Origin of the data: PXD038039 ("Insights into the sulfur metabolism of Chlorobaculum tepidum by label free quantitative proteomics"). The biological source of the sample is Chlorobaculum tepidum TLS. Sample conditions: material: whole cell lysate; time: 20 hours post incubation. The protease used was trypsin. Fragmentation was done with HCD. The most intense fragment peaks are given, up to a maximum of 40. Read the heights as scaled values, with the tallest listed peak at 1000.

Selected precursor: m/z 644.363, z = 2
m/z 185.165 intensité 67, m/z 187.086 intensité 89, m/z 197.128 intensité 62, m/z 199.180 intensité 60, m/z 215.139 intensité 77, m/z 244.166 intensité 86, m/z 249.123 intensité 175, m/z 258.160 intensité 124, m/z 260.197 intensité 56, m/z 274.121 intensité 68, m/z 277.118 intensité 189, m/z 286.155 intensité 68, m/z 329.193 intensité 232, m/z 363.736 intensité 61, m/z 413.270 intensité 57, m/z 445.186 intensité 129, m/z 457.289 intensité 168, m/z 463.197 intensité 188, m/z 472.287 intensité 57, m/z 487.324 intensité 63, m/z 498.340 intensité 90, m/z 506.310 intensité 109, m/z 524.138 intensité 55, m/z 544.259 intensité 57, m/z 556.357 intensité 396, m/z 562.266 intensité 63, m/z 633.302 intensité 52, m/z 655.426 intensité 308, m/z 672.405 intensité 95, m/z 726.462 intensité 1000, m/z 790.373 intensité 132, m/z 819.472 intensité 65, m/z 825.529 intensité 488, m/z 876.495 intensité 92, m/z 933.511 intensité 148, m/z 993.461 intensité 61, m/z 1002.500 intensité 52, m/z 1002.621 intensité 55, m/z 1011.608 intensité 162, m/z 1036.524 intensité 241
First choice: EFWVAVVKPGR
Estimated probability: 0.99
PTMs: none | Matched intensity: 69% | Bond coverage: 7 of 10 | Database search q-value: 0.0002 | Species: Chlorobaculum tepidum | Cleavage: one end was not made by the enzyme
Matched peaks: 329.193 -> y3 | 457.289 -> y4 | 556.357 -> y5 | 655.426 -> y6 | 726.462 -> y7 | 363.736 -> y7^2 | 825.529 -> y8 | 413.270 -> y8^2 | 1011.608 -> y9 | 506.310 -> y9^2 | 277.118 -> b2 | 463.197 -> b3 | 562.266 -> b4 | 633.302 -> b5 | 445.186 -> b3-H2O | 544.259 -> b4-H2O | 249.123 -> a2 | 258.160 -> int. WV-CO | 286.155 -> int. WV